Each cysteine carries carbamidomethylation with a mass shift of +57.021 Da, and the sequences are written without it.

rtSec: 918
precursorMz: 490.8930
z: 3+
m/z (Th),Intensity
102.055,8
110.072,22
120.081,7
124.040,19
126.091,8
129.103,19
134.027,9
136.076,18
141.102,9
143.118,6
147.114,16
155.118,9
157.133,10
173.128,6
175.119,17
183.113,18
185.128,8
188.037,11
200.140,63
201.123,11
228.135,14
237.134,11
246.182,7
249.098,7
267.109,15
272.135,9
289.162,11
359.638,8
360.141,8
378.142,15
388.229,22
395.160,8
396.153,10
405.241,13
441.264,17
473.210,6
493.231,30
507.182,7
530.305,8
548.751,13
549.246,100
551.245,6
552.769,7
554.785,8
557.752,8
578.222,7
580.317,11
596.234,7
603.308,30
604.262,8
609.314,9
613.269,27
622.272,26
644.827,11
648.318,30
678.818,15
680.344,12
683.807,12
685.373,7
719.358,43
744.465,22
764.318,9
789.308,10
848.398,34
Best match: NLEEHEAVCVN[Deamidated]R
Reliability: about even
Observed mass: 1469.657 Da
Labelled peaks: y1 +R (175.119); y4 +CVN[Deamidated] (549.246); y5 +V (648.318); y6 +A (719.358); y7 +E (848.398); y8++ +H (493.231); y9++ +E (557.752); y10++ +E (622.272); y11++ +L (678.818); b2 +NL (228.135); y2-H2O (272.135); y9-H2O++ (548.751); y10-H2O++ (613.269); a2 (200.140); int EH-H2O (249.098); int EH (267.109); int EEH-H2O (378.142); int EEH (396.153); imm. E (102.055); imm. H (110.072)

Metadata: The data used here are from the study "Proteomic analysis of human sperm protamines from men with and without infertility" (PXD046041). organism=Homo sapiens. Sample details: material: sperm; extract: acid-extracted protamines, gel bands of protamine 1 and 2. The sample was digested using trypsin. The instrument in this experiment was Orbitrap Fusion Lumos.